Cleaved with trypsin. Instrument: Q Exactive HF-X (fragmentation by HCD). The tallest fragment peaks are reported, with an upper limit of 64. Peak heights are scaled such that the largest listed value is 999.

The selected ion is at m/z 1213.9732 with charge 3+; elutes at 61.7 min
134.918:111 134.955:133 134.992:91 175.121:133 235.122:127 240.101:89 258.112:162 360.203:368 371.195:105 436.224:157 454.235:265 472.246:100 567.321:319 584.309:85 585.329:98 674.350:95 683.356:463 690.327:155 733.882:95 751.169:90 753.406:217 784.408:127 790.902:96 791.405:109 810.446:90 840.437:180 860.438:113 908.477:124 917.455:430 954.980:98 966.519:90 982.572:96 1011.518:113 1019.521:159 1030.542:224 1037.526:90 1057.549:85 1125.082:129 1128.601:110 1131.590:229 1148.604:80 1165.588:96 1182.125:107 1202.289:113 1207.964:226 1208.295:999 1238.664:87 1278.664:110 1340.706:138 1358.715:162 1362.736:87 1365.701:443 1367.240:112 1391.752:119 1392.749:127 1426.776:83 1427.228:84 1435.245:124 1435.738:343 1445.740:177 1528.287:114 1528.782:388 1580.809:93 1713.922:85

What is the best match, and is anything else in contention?
EQLTIWHEQLINIINDVNTPHTLGGITNDANR, 99%

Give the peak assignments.
* 1208.295 = precursor-NH3+++
* 683.356 = y13++
* 1365.701 = y13
* 917.455 = y9
* 1528.782 = y27++ M+1
* 360.203 = y3
* 1435.738 = y26++ M+1
* 567.321 = b5-H2O
* 454.235 = b4-H2O
* 1131.590 = y11
* 1207.964 = precursor-H2O+++
* 1030.542 = y10
* 753.406 = b6-H2O
* 840.437 = y16++
* 258.112 = b2
* 690.327 = y6
* 175.121 = y1
* 1125.082 = y21++
* 1392.749 = b11 M+1
* 235.122 = internal PH
* 908.477 = b7
* 1435.245 = y26++
* 1391.752 = b11
* 1528.287 = y27++
* 860.438 = y8
* 1011.518 = y19++
* 1278.664 = b10
* 791.405 = y15++ M+1
* 371.195 = b3
* 472.246 = b4
* 585.329 = b5
* 954.980 = y18++
* 1165.588 = b9
* 790.902 = y15++
* 674.350 = y13-H2O++
* 733.882 = y14++
* 1580.809 = y15
* 1037.526 = b8
* 240.101 = b2-H2O